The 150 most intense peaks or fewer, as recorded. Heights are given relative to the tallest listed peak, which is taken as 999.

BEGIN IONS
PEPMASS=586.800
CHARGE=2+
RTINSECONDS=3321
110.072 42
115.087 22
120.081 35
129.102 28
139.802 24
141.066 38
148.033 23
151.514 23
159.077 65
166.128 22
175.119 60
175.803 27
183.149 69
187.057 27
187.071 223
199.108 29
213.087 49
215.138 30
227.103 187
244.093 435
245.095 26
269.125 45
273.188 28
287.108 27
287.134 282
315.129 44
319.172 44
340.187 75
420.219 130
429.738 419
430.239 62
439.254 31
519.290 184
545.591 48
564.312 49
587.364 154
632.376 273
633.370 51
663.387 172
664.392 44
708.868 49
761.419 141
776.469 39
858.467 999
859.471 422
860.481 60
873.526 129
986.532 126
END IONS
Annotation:
y1: 175.119
y3: 319.172
y4: 420.219
y5: 519.290
y6: 632.376
y7: 761.419
y8: 858.467
y8++: 429.738
y10: 986.532
b2: 187.071
b3: 244.093
b4: 315.129
a2: 159.077
a4: 287.134
PE-CO internal: 199.108
PE internal: 227.103
PEI internal: 340.187
PEIV internal: 439.254
b3 iso1: 245.095
y8++ iso1: 430.239
y8 iso1: 859.471
y8 iso2: 860.481
Rank 1: GEGAPEIVTGSR
Reliability: 0.99
Alternative assignments: none
Modified residues: none
Formula: C48H81N15O19
Calculated mass: 1171.5833 Da
Share of listed intensity explained: 77%
Bond coverage: 9 of 11
Protein's organism: Homo sapiens
Observed mass: 1171.585 Da

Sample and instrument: Source organism: Homo sapiens. The experiment used HCD for fragmentation.